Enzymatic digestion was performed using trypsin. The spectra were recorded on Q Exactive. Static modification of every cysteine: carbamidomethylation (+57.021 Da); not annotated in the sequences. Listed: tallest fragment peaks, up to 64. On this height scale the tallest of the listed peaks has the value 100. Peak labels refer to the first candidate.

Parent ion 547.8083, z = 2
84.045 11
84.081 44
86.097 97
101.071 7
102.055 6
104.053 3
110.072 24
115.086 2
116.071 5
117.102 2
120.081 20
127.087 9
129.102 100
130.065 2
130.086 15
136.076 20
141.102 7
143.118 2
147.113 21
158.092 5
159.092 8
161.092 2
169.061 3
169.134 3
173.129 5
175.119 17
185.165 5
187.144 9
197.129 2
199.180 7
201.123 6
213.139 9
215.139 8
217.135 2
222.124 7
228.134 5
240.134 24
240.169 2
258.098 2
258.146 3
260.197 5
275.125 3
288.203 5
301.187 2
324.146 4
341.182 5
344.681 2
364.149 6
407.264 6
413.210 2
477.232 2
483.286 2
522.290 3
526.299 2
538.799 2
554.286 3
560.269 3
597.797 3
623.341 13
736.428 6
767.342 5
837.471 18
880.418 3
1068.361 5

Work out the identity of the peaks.
84.05 (immonium E-H2O), 84.08 (immonium K-NH3), 86.10 (immonium L/I), 102.06 (a1), 120.08 (immonium F), 129.10 (y1-H2O), 130.09 (y1-NH3), 147.11 (y1), 240.13 (b2-H2O), 258.15 (b2), 260.20 (y2), 341.18 (b3-H2O), 344.68 (b6++), 364.15 (internal-TDF), 407.26 (y3), 477.23 (internal-LTDF), 483.29 (y8++), 522.29 (y4), 538.80 (precursor-H2O++), 623.34 (y5), 736.43 (y6), 837.47 (y7)

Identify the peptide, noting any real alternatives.
EKTLTDFIK [99%]

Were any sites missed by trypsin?
Yes: after K2 (1 in all).